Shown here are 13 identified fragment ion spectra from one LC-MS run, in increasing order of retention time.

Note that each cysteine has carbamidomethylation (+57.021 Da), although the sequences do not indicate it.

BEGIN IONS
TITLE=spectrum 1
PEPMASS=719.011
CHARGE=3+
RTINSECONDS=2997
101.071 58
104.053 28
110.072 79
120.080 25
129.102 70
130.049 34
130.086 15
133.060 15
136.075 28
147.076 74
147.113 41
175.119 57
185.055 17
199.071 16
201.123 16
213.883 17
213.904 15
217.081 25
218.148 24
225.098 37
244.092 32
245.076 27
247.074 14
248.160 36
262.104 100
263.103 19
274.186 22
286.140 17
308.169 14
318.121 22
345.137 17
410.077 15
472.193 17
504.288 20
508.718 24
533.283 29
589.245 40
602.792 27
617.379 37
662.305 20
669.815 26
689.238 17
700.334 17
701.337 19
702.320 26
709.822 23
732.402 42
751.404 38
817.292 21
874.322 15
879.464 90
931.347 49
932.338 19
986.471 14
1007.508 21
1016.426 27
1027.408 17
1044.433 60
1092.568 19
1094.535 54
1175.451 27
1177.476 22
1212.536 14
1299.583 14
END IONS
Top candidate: GIHGEHSESEGGVFDLSNKR - 90%
Share of listed intensity explained: 27%
Source protein: Arginine kinase (DPMN_045310, A0A9D4I1A3)
Observed mass: 2154.011 Da
Order not shown by the fragments: G1-I2, G4-E10, S17-K19
Peak identities: 879.464 -> y7, 110.072 -> immonium H, 175.119 -> y1, 732.402 -> y6, 589.245 -> b12^2, 617.379 -> y5, 244.092 -> int EGG, 602.792 -> y11-17^2, 120.080 -> immonium F, 1177.476 -> b12, 504.288 -> y4, 662.305 -> y18^3, 1092.568 -> y10, 308.169 -> b3

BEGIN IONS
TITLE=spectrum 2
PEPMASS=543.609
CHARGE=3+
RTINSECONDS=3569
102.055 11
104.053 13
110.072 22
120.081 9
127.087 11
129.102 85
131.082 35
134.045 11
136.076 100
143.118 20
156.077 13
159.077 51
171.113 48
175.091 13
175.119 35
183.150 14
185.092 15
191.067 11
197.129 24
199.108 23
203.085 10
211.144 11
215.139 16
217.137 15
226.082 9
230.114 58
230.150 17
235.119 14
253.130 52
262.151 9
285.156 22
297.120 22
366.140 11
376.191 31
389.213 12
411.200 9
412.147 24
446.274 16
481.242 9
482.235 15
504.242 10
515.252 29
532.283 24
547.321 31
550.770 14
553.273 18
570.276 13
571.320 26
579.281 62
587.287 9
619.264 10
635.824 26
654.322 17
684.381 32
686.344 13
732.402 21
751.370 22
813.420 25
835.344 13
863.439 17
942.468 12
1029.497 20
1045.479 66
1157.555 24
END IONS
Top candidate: SGIPTKPITDDDVDR - 90%
Share of listed intensity explained: 12%
Source protein: Coatomer subunit beta (DPMN_050297, A0A9D4HM55)
Observed mass: 1627.805 Da
Order not shown by the fragments: S1-I3, P4-T5, P7-I8, T9-D10, V13-D14
Peak identities: 1045.479 -> y9, 175.119 -> y1, 230.150 -> a3, 835.344 -> y7, 686.344 -> y12^2, 389.213 -> y3, 619.264 -> y5, 504.242 -> y4, 587.287 -> y10^2
Another precursor seems to contribute: SAAMLGASEEHTALSR, charge 3, m/z 544.26; its peaks: 159.077 -> b2, 230.114 -> b3, 262.151 -> y2, 446.274 -> y4, 547.321 -> y5, 684.381 -> y6, 813.420 -> y7, 942.468 -> y8, 1029.497 -> y9, 1157.555 -> y11

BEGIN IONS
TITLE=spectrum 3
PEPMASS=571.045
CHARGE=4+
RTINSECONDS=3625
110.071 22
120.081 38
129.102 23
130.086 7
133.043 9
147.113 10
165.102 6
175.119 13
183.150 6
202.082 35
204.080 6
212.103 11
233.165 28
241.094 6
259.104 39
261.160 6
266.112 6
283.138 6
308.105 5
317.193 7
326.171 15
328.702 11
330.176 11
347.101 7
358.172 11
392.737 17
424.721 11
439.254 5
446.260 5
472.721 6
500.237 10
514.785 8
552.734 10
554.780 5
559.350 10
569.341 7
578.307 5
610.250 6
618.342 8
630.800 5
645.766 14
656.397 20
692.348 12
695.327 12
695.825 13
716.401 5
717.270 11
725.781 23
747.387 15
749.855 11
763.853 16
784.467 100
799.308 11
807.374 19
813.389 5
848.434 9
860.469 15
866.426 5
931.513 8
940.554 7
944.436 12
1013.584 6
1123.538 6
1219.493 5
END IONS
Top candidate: LDRETEELHHEHVPLDLAK - 90%
Share of listed intensity explained: 20%
Source protein: HTH cro/C1-type domain-containing protein (DPMN_080740, A0A9D3YRI7)
Observed mass: 2280.151 Da
Order not shown by the fragments: L1-H9, D16-A18
Peak identities: 129.102 -> y1-18, 110.071 -> immonium H, 656.397 -> y6, 763.853 -> b12^2, 695.825 -> b11^2 13C, 695.327 -> b11^2, 328.702 -> y6^2, 147.113 -> y1, 559.350 -> y5, 130.086 -> y1-17, 1123.538 -> b9, 630.800 -> b10^2, 813.389 -> b13^2, 446.260 -> y4
Another precursor seems to contribute: IFCADCHDNNFAAR, charge 3, m/z 570.91; its peaks: 175.119 -> y1, 261.160 -> b2, 317.193 -> y3, 578.307 -> y5, 692.348 -> y6, 807.374 -> y7, 944.436 -> y8, 1219.493 -> y10

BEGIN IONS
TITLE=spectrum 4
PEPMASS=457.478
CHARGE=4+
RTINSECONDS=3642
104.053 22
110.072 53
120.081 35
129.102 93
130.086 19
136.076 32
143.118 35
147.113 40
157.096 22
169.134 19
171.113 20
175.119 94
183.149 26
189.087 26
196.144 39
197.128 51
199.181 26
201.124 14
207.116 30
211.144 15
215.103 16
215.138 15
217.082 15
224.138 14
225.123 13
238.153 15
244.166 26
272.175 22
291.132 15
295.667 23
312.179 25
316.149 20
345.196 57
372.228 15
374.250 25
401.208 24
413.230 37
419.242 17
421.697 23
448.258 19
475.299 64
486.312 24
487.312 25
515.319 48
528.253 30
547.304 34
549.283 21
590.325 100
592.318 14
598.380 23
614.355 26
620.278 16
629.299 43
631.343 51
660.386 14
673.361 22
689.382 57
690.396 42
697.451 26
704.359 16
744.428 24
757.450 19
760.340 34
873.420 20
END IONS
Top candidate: NPIHNGHALLMTDTHR - 90%
Share of listed intensity explained: 20%
Source protein: Uncharacterized protein (DPMN_027140, A0A9D4LU75)
Observed mass: 1825.883 Da
Order not shown by the fragments: N1-L9
Peak identities: 175.119 -> y1, 110.072 -> immonium H, 629.299 -> y5, 413.230 -> y3, 760.340 -> y6, 528.253 -> y4, 207.116 -> y3^2, 312.179 -> y2, 104.053 -> immonium M, 873.420 -> y7

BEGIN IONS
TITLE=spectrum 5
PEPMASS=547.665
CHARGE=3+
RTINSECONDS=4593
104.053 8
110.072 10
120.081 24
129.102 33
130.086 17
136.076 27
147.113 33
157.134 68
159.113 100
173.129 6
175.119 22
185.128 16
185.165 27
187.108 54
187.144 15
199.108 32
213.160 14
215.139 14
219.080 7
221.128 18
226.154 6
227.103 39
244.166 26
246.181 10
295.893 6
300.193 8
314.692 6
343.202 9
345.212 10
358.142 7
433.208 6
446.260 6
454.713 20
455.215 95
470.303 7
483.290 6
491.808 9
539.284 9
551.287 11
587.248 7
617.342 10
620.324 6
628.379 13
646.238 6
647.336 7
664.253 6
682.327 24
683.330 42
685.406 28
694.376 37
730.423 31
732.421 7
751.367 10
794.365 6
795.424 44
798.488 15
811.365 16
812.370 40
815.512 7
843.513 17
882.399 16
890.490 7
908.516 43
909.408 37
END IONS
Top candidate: YTRPVIILGPLKDR - 90%
Share of listed intensity explained: 14%
Source protein: Uncharacterized protein (DPMN_134997, A0A9D4JFD7)
Observed mass: 1639.973 Da
Order not shown by the fragments: Y1-V5, P10-D13
Peak identities: 730.423 -> b6, 685.406 -> y6, 136.076 -> immonium Y, 175.119 -> y1, 843.513 -> b7, 798.488 -> y7, 628.379 -> y5, 617.342 -> b5, 343.202 -> y6^2, 815.512 -> a7, 314.692 -> y5^2

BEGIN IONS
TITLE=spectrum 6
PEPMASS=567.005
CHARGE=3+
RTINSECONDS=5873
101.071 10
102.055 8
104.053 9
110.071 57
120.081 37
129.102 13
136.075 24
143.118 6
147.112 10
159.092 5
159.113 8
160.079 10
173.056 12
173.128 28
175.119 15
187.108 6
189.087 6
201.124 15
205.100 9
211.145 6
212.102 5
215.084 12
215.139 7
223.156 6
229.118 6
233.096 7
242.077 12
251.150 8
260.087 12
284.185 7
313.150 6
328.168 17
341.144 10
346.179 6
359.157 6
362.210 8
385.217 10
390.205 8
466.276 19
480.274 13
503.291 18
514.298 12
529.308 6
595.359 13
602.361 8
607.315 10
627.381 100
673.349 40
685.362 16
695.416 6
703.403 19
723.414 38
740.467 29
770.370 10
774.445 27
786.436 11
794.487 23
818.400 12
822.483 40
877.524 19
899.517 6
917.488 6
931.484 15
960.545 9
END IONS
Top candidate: LRDPLQVHLPIREL - 90%
Share of listed intensity explained: 39%
Source protein: Calcium uniporter protein (DPMN_035706, A0A9D4RN81)
Observed mass: 1697.993 Da
Order not shown by the fragments: R2-D3, P4-L5, P10-L14
Peak identities: 627.381 -> y5, 110.071 -> immonium H, 822.483 -> b7, 723.414 -> b6, 740.467 -> y6, 794.487 -> a7, 877.524 -> y7, 595.359 -> b5, 480.274 -> b8^2, 385.217 -> b3, 101.071 -> immonium Q, 362.210 -> b6^2, 102.055 -> immonium E, 529.308 -> y13^3, 695.416 -> a6

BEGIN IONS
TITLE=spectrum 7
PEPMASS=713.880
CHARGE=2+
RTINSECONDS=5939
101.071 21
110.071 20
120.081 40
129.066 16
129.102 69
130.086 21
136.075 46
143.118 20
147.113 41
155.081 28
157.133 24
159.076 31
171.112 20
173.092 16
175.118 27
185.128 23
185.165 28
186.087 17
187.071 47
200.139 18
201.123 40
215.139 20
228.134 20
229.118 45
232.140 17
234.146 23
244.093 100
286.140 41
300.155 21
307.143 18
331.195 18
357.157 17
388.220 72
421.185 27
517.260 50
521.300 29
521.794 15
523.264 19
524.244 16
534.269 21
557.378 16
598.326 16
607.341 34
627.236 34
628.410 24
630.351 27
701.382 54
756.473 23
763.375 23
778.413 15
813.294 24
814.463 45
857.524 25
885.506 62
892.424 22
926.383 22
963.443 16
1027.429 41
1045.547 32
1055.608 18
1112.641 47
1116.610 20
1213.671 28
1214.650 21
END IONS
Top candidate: DAGAGGLALAIEGPSK - 99%
Share of listed intensity explained: 42%
Source protein: Uncharacterized protein (DPMN_118122, A0A9D4JN80)
Observed mass: 1425.745 Da
Order not shown by the fragments: D1-A2, G6-L7
Peak identities: 244.093 -> b3, 388.220 -> y4, 129.102 -> y1-18, 885.506 -> y9, 701.382 -> y7, 517.260 -> y5, 187.071 -> b2, 1112.641 -> y12, 814.463 -> y8, 147.113 -> y1, 159.076 -> a2, 630.351 -> y6, 234.146 -> y2, 300.155 -> int IEG, 130.086 -> y1-17, 228.134 -> int GGL, 1055.608 -> y11, 331.195 -> y3, 186.087 -> int GAG, 524.244 -> b7-18

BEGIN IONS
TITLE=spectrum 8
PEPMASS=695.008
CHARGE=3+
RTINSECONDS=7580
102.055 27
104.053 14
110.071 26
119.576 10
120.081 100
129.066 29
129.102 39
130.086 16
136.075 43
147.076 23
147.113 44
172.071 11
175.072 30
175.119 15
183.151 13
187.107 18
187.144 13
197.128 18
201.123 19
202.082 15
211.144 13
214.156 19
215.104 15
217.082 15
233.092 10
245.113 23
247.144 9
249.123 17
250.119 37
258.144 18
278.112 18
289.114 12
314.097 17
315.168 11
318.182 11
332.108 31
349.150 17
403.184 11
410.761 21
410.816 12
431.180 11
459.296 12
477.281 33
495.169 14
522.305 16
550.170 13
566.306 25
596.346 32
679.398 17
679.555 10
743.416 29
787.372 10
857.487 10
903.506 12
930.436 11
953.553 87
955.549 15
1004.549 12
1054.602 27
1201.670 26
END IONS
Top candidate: SSNYDTDVFTPLFHAIQK - 99%
Share of listed intensity explained: 68%
Source protein: Alanine--tRNA ligase (DPMN_169393, A0A9D4DV47)
Observed mass: 2082.002 Da
Order not shown by the fragments: Y4-V8, P11-L12, A15-Q17
Peak identities: 120.081 -> immonium F, 953.553 -> y8, 147.113 -> y1, 136.075 -> immonium Y, 129.102 -> y1-18, 250.119 -> int NY-28, 477.281 -> y8^2, 596.346 -> y5, 332.108 -> int DTD, 175.072 -> b2, 743.416 -> y6, 1054.602 -> y9, 110.071 -> immonium H, 1201.670 -> y10, 566.306 -> int PLFHA, 147.076 -> a2, 278.112 -> int NY, 187.107 -> int DV-28, 258.144 -> y2-17, 249.123 -> int FT, 314.097 -> int DTD-18, 130.086 -> y1-17, 202.082 -> int SN, 215.104 -> int DV, 217.082 -> int DT, 495.169 -> int YDTD, 211.144 -> int PL, 183.151 -> int PL-28, 459.296 -> y4, 289.114 -> b3, 431.180 -> int DTDV, 247.144 -> int VF

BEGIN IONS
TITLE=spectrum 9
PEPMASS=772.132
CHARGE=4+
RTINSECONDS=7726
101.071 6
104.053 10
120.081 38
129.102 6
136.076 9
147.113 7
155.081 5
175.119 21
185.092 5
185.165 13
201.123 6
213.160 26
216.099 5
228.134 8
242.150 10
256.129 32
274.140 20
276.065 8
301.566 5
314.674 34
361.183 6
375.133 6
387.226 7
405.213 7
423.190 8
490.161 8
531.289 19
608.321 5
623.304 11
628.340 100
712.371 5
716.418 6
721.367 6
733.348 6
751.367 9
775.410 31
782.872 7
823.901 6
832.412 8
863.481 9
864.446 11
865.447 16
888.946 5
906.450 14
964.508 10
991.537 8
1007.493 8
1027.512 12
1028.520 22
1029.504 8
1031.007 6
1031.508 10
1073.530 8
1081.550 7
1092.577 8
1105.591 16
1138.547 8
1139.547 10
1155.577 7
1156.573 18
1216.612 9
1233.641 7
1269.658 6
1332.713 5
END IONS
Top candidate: CDVDIRKDLYANTVLSGGTTMFPGIADR - 90%
Share of listed intensity explained: 54%
Observed mass: 3084.499 Da
Order not shown by the fragments: C1-D2, I5-T13, S16-T19, G24-I25, A26-D27
Peak identities: 628.340 -> y6, 120.081 -> immonium F, 314.674 -> y6^2, 775.410 -> y7, 213.160 -> int VL, 175.119 -> y1, 531.289 -> y5, 906.450 -> y8, 185.165 -> int VL-28, 1031.508 -> b19-17^2, 242.150 -> int GIA, 104.053 -> immonium M, 136.076 -> immonium Y, 832.412 -> b14^2, 1007.493 -> y9, 276.065 -> b2, 490.161 -> b4, 1155.577 -> y22-17^2, 782.872 -> b13^2, 375.133 -> b3, 201.123 -> int TV, 361.183 -> y3, 1031.007 -> b19-18^2, 823.901 -> b14-17^2, 155.081 -> int PG, 216.099 -> int NT, 888.946 -> b15^2

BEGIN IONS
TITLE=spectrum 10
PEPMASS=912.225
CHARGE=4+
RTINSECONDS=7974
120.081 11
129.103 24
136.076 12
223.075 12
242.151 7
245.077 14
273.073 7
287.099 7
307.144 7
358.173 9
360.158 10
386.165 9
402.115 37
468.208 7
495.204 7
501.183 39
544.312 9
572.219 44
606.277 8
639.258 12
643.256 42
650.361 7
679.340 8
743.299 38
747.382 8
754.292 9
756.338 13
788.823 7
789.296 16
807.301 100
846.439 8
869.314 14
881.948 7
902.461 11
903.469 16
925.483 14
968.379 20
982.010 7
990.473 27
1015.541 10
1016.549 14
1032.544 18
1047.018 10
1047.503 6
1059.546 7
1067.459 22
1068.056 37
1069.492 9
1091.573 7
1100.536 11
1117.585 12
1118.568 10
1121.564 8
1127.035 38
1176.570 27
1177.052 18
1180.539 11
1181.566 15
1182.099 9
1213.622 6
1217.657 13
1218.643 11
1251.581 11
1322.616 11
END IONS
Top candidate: MSKPVTTPEEIAQVATISANGDKSVGELISDAMKK - 90%
Share of listed intensity explained: 21%
Source protein: Heat shock protein 60 (DPMN_062056, A0A9D4HIY9)
Observed mass: 3644.871 Da
Order not shown by the fragments: M1-E10, A12-Q13, N20-V25, G26-I29, S30-K35
Peak identities: 1068.056 -> y21^2, 1176.570 -> b23-17^2, 129.103 -> y1-18, 1032.544 -> y20^2, 1016.549 -> y9-18, 925.483 -> y18^2, 1117.585 -> y22^2, 1100.536 -> b10, 846.439 -> y16^2, 747.382 -> b14-18^2, 679.340 -> y6, 1091.573 -> y10, 982.010 -> y19^2, 881.948 -> y17^2, 1059.546 -> y21-17^2, 1213.622 -> b11

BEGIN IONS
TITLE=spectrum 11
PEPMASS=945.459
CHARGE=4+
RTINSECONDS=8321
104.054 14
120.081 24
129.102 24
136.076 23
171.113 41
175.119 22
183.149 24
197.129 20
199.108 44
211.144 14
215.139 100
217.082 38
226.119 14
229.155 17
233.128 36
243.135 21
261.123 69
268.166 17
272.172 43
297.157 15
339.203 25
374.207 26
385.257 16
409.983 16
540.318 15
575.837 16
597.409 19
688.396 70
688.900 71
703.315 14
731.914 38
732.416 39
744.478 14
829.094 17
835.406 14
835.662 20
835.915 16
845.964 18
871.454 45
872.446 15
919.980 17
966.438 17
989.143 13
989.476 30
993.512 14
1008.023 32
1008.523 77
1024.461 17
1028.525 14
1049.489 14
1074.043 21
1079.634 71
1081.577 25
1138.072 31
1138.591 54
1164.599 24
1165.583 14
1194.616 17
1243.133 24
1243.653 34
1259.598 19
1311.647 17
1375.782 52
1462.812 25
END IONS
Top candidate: EIPTPYIYEDDKCVAFM(ox)DISPQAPTHFLVIPR - 90%
Share of listed intensity explained: 45%
Observed mass: 3777.807 Da
Order not shown by the fragments: E1-I2, P3-I7, Y8-V14, A15-M17, D18-I19, P21-Q22, P24-H26, L28-V29
Peak identities: 215.139 -> a2, 688.900 -> y12^2 13C, 1079.634 -> y9, 688.396 -> y12^2, 1375.782 -> y12, 272.172 -> y2, 732.416 -> y13^2 13C, 731.914 -> y13^2, 989.476 -> y25^3 13C, 374.207 -> int PYI, 1462.812 -> y13, 120.081 -> immonium F, 136.076 -> immonium Y, 175.119 -> y1, 243.135 -> b2, 597.409 -> y5, 845.964 -> y15^2, 385.257 -> y3, 575.837 -> y10^2, 540.318 -> y9^2, 297.157 -> int PQA, 744.478 -> y6, 1028.525 -> y18^2, 104.054 -> immonium M, 989.143 -> y25^3

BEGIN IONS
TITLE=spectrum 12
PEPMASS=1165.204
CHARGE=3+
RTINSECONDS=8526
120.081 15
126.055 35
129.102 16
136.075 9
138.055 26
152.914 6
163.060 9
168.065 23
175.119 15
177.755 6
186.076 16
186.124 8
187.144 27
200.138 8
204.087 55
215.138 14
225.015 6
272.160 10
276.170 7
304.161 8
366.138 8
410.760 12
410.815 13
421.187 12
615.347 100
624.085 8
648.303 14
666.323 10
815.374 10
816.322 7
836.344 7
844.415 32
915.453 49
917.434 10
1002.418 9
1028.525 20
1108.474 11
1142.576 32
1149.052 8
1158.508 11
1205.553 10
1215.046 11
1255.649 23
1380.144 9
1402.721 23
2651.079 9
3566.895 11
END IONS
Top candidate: FFKQDFEENGSM(ox)ENVCLFLNLANDPTIER - 90%
Share of listed intensity explained: 48%
Source protein: Vacuolar proton pump subunit B (DPMN_165853, A0A9D4EXM6)
Observed mass: 3492.590 Da
Order not shown by the fragments: F1-D5, F6-L17, N23-D24, P25-I27
Peak identities: 615.347 -> y5, 915.453 -> y8, 1142.576 -> y10, 844.415 -> y7, 187.144 -> int TI-28, 1402.721 -> y12, 1255.649 -> y11, 1028.525 -> y9, 120.081 -> immonium F, 175.119 -> y1, 215.138 -> int TI, 421.187 -> int CLF, 666.323 -> b5, 304.161 -> y2, 276.170 -> int FK

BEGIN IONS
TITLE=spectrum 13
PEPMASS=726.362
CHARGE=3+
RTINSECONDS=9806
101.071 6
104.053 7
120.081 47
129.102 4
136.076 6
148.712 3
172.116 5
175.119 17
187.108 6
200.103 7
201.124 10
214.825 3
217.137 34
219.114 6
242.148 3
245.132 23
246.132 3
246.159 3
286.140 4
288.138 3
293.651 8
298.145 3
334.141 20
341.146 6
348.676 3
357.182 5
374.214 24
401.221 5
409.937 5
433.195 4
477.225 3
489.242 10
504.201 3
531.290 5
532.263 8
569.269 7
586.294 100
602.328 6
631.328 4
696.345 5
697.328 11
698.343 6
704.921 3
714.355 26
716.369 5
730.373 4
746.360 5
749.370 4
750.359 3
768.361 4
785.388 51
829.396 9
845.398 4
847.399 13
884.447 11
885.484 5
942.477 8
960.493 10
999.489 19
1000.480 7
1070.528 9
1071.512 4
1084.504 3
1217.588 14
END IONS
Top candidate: MLVGMVDTIFADVAQPDQAR - 99%
Share of listed intensity explained: 83%
Source protein: rRNA 2'-O-methyltransferase fibrillarin (DPMN_058230, A0A9D4HF98)
Observed mass: 2176.064 Da
Order not shown by the fragments: M1-L2, V3-G4
Peak identities: 586.294 -> y5, 785.388 -> y7, 120.081 -> immonium F, 217.137 -> a2, 714.355 -> y6, 374.214 -> y3, 245.132 -> b2, 334.141 -> int FAD, 999.489 -> y9, 175.119 -> y1, 1217.588 -> y11, 847.399 -> b8, 697.328 -> y6-17, 884.447 -> y8, 489.242 -> y4, 960.493 -> b9, 1070.528 -> y10, 829.396 -> b8-18, 532.263 -> b5, 942.477 -> b9-18, 293.651 -> y5^2, 104.053 -> immonium M, 200.103 -> int AQ, 569.269 -> y5-17, 101.071 -> immonium Q, 219.114 -> int FA, 341.146 -> int QPD, 746.360 -> b7, 696.345 -> y6-18, 357.182 -> y3-17, 401.221 -> b4, 716.369 -> y13^2, 286.140 -> int ADV, 631.328 -> b6, 768.361 -> y7-17, 348.676 -> y6-18^2, 288.138 -> int VGM, 246.159 -> y2

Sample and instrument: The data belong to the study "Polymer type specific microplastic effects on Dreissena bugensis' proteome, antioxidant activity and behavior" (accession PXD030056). Taxon: Dreissena rostriformis bugensis. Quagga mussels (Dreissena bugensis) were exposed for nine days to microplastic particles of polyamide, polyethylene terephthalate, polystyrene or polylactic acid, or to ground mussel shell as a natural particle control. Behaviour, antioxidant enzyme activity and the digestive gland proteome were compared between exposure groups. Recorded for this sample: material: digestive gland. The proteins underwent trypsin digestion. Spectra were acquired on Q Exactive HF-X.